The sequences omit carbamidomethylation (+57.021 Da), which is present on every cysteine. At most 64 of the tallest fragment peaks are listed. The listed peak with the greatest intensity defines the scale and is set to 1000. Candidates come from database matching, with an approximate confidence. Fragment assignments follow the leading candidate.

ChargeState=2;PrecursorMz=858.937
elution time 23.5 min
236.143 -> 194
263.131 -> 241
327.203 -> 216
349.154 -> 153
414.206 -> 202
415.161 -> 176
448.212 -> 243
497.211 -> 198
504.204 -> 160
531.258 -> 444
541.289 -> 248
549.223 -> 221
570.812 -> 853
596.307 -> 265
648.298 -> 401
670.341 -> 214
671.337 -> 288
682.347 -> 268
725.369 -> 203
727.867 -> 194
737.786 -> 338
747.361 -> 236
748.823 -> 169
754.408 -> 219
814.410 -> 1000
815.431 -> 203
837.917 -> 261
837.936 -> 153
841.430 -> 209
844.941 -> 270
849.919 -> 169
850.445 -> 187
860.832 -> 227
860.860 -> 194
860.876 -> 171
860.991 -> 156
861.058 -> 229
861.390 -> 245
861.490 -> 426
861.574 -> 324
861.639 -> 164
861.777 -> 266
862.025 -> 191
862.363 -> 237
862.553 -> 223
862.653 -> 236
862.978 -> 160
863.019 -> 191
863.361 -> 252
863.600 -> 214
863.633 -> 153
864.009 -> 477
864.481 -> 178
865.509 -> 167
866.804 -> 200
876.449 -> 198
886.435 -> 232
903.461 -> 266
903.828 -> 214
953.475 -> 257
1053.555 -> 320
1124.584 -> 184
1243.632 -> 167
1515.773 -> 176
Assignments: b4 = 448.212, y5 = 531.258, y11^2+ = 570.812, b6 = 648.298, y14^2+ = 727.867, b7 = 747.361, y8 = 814.410, parent-18^2+ = 849.919, parent-17^2+ = 850.445, b8-17 = 886.435, b8 = 903.461, y9-17 = 953.475, b12 = 1243.632
Likeliest peptide: VYGQEAVRPSVGPMAR (confidence 90%)
Formula: C74H121N23O22S
Calculated mass: 1715.8777 Da
Bonds covered: 8 of 15
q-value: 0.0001
Observed mass: 1715.859 Da

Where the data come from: The sample: organism: Macaca fascicularis; material: sperm. Digest: trypsin. MS used: timsTOF Pro.